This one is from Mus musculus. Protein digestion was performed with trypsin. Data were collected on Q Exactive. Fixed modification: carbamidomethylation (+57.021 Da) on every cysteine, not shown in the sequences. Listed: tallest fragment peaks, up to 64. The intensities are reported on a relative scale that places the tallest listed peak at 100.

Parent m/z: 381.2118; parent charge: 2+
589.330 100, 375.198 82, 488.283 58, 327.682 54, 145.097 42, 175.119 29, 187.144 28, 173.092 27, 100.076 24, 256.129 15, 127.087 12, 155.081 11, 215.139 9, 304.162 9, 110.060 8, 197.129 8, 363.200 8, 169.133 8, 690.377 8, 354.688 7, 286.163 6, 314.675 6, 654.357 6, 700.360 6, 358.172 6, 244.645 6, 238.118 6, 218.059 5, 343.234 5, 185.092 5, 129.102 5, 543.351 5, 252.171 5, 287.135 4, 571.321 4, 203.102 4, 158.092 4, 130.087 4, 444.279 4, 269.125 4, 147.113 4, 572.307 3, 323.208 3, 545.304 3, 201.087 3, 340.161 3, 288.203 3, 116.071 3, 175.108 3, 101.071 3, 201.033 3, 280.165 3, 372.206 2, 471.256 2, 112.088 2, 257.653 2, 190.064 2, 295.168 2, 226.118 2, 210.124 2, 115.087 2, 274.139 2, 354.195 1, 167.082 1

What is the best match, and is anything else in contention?
ATTLAER
Reliability: 0.99
Other possibilities: none in contention

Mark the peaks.
R-NH3 immonium: 112.09
a2: 145.10
b2-H2O: 155.08
y1-NH3: 158.09
b2: 173.09
internal-TT-CO: 175.11
y1: 175.12
internal-TT-H2O: 185.09
internal-TL-CO: 187.14
internal-TL-H2O: 197.13
internal-AE: 201.09
internal-TT: 203.10
internal-TL: 215.14
y4++: 244.65
b3-H2O: 256.13
b3: 274.14
y5-H2O++: 286.16
y2-NH3: 287.14
y5++: 295.17
y2: 304.16
y3-NH3: 358.17
parent-H2O++: 372.21
y3: 375.20
y4-NH3: 471.26
y4: 488.28
y5-H2O: 571.32
y5-NH3: 572.31
y5: 589.33
y6: 690.38

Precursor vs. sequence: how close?
The calculated m/z equals 381.2112; accordingly, the error equals +1.5 ppm.

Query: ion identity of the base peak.
The peak at m/z 589.330 is the ion y5, which here means the last 5 residues (TLAER), charge 1+.

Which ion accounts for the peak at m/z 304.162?
m/z: 304.162 | Ion: y2 | Description: the last 2 residues (ER), charge 1+

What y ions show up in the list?
y1, y2, y3, y4, y5 and y6.